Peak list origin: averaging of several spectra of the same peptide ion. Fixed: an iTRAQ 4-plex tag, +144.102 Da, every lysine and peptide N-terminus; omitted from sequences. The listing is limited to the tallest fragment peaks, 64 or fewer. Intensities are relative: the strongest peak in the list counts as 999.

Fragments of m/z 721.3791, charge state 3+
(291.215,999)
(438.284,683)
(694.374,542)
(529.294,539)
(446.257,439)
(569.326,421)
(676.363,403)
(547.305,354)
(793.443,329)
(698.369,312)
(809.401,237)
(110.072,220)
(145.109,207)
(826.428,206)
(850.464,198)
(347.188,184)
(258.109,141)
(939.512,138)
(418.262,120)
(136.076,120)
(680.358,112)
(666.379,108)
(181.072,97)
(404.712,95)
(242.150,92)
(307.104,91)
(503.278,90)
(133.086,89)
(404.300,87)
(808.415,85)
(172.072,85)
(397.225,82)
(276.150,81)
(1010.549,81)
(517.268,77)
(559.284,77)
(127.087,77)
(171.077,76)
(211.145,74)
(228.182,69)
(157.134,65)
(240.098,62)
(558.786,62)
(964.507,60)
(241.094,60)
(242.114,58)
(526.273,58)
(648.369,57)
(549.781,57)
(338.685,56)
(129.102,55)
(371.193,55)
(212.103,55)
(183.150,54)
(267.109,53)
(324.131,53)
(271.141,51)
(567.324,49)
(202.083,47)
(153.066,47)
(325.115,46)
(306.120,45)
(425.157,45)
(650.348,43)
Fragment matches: 291.215: y1+ +K | 438.284: y2+ +F | 569.326: y3+ +M | 698.369: y4+ +E | 826.428: y5+ +Q | 939.512: y6+ +I | 1010.549: y7+ +A | 808.415: y13++ | 276.150: b1+ +M | 347.188: b2+ +A | 446.257: b3+ +V | 547.305: b4+ +T | 694.374: b5+ +F | 793.443: b6+ +V | 850.464: b7+ +G | 964.507: b8+ +N | 680.358: y4-H2O+ | 809.401: y5-NH3+ | 404.712: y5-H2O++ | 529.294: b4-H2O+ | 676.363: b5-H2O+ | 418.262: a3+ | 666.379: a5+ | 172.072: internal GN | 202.083: internal NS | 240.098: internal QE-H2O | 242.150: internal IQ | 258.109: internal QE | 271.141: internal VGN | 371.193: internal IQE | 145.109: cleaved tag
Putative peptide: MAVTFVGNSTAIQEMFK (prob. 99%)
Molecular formula: C91[13C]6H156N22[15N]2O27S2 | Intensity explained: 76%

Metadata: Sampled organism(s): Plasmodium falciparum. Fragment ions were generated by HCD.